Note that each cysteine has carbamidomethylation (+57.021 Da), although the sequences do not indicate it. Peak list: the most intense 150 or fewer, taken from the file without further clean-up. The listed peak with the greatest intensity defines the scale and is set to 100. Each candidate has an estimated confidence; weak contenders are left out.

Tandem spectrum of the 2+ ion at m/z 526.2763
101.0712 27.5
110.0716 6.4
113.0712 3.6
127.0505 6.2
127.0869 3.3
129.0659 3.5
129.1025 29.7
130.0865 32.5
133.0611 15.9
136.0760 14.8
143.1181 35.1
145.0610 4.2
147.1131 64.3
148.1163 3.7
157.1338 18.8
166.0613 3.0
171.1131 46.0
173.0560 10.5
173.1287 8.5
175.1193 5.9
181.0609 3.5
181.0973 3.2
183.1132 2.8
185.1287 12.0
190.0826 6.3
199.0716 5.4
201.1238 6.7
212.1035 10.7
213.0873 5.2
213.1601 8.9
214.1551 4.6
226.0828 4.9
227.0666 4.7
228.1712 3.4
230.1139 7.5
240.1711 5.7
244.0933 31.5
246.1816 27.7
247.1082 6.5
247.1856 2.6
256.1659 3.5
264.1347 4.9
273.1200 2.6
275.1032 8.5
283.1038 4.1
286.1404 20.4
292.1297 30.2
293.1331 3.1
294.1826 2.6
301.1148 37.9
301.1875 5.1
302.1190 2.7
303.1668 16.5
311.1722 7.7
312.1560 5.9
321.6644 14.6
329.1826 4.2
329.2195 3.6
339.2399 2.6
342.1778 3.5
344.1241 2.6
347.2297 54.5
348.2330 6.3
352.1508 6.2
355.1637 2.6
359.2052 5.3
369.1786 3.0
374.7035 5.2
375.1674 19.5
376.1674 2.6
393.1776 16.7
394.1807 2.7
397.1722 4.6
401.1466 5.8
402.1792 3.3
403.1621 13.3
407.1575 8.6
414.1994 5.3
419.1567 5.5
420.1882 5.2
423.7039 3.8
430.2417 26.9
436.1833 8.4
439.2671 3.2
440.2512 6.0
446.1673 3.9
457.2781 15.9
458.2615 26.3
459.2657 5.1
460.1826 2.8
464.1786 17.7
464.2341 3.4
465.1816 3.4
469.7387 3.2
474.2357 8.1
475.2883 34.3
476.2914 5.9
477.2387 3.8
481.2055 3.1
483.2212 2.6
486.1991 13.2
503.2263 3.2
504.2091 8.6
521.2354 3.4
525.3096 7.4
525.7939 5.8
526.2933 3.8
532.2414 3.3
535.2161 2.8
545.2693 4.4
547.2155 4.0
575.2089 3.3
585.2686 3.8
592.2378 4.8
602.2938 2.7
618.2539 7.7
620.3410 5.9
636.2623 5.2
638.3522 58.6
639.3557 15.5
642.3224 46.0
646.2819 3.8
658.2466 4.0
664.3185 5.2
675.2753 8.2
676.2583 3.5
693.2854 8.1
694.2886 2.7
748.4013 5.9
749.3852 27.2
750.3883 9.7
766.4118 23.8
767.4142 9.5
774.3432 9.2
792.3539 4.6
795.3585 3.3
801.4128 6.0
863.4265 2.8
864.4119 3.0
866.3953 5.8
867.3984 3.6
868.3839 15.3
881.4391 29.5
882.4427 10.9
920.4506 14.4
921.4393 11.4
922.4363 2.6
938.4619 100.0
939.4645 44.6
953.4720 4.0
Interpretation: LGDQYQTVK
Conf.: 99%
Mods: none
Chemical formula: C46H74N12O16
Intensity explained: 67%
Protein: Laminin subunit beta-2 (LAMB2, P55268)
Order taken from the database: none
Peak identities: [(101.0712, "imm Q"), (129.1025, "y1-H2O"), (130.0865, "y1-NH3"), (136.0760, "imm Y"), (143.1181, "a2"), (145.0610, "internal-GD-CO"), (147.1131, "y1"), (148.1163, "y1 M+1"), (171.1131, "b2"), (173.0560, "internal-GD"), (173.1287, "internal-TV-CO"), (183.1132, "internal-TV-H2O"), (201.1238, "internal-TV"), (212.1035, "internal-QT-H2O"), (228.1712, "y2-H2O"), (230.1139, "internal-QT"), (244.0933, "internal-DQ"), (246.1816, "y2"), (247.1856, "y2 M+1"), (264.1347, "internal-QY-CO"), (286.1404, "b3"), (292.1297, "internal-QY"), (293.1331, "internal-QY M+1"), (301.1148, "internal-GDQ"), (302.1190, "internal-GDQ M+1"), (311.1722, "internal-QTV-H2O"), (329.1826, "internal-QTV"), (329.2195, "y3-H2O"), (347.2297, "y3"), (348.2330, "y3 M+1"), (374.7035, "y6-H2O^2"), (375.1674, "internal-YQT-H2O"), (376.1674, "internal-YQT-H2O M+1"), (393.1776, "internal-YQT"), (394.1807, "internal-YQT M+1"), (397.1722, "b4-NH3"), (407.1575, "internal-DQY"), (414.1994, "b4"), (420.1882, "internal-QYQ"), (457.2781, "y4-H2O"), (458.2615, "y4-NH3"), (459.2657, "y4-NH3 M+1"), (464.1786, "internal-GDQY"), (465.1816, "internal-GDQY M+1"), (469.7387, "y8^2"), (475.2883, "y4"), (476.2914, "y4 M+1"), (521.2354, "internal-QYQT"), (535.2161, "internal-DQYQ"), (620.3410, "y5-H2O"), (638.3522, "y5"), (639.3557, "y5 M+1"), (748.4013, "y6-H2O"), (749.3852, "y6-NH3"), (750.3883, "y6-NH3 M+1"), (766.4118, "y6"), (767.4142, "y6 M+1"), (863.4265, "y7-H2O"), (864.4119, "y7-NH3"), (881.4391, "y7"), (882.4427, "y7 M+1"), (920.4506, "y8-H2O"), (921.4393, "y8-NH3"), (922.4363, "y8-NH3 M+1"), (938.4619, "y8"), (939.4645, "y8 M+1")]

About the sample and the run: Taxonomy: Homo sapiens. Conditions of this sample: clinical group: histologically normal; time: adult; material: kidney; extract: basic reversed-phase peptide fractionation; method: basic reversed-phase fractionation, LTQ Orbitrap Velos; fraction: 22. The fragmentation method was HCD.